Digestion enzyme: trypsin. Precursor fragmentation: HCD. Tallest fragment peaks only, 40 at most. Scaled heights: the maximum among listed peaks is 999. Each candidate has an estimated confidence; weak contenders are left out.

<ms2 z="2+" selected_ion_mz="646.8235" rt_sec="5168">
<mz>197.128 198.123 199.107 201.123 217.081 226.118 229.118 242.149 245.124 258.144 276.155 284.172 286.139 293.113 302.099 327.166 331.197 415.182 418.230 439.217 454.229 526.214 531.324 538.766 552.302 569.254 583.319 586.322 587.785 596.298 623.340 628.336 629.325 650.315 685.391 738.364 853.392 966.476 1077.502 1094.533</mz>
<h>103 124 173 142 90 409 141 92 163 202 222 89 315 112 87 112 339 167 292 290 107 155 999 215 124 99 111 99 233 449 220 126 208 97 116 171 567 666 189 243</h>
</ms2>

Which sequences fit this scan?
TPQIDDALYEK
Confidence in the match: firm

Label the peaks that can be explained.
{"198.123": "int(PQ-28)", "199.107": "b2", "201.123": "int(ID-28)", "226.118": "int(PQ)", "229.118": "int(ID)", "242.149": "int(QI)", "258.144": "y2-18", "276.155": "y2", "293.113": "int(YE)", "302.099": "int(DDA)", "327.166": "b3", "415.182": "int(IDDA)", "439.217": "y3", "454.229": "int(PQID)", "538.766": "y9-18^2+", "552.302": "y4", "569.254": "int(PQIDD)", "587.785": "y10-17^2+", "596.298": "y10^2+", "623.340": "y5", "738.364": "y6", "853.392": "y7", "966.476": "y8", "1077.502": "y9-17", "1094.533": "y9"}

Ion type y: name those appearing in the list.
y2, y3, y4, y5, y6, y7, y8, y9 and y10.